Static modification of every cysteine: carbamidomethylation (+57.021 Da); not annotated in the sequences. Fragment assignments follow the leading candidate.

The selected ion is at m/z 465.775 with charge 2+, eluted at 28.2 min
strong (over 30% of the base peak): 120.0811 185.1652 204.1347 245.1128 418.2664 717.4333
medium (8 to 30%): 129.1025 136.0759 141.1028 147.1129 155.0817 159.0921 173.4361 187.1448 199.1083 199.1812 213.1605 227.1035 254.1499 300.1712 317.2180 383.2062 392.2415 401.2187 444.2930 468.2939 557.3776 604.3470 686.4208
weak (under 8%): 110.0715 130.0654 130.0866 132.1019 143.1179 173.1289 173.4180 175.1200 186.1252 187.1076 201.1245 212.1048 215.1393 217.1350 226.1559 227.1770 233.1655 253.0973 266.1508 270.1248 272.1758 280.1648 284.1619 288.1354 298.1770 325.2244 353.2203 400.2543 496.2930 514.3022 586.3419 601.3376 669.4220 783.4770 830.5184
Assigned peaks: 120.0811 is immonium F; 557.3776 is y_5; 686.4208 is y_6; 444.2930 is y_4; 392.2415 is y_7^2; 175.1200 is y_1; 783.4770 is y_7; 217.1350 is a_2
Sequences that fit:
1. FPELGLVR (0.85)
Explained intensity: 14%
Stretches of unproven order: G5-V7

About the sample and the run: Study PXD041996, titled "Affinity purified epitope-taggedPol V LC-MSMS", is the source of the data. Taxonomy: Arabidopsis thaliana. Sample conditions: strain: T87 cell line; material: cultured cells; genotype: stably expressing 3xFLAG-10xHis-NRPE1 and GFP; extract: anti-FLAG affinity purified Pol V complex; medium: JPL3 medium. The protein sample was treated with trypsin for digestion. Recorded with HCD fragmentation (instrument: Q Exactive).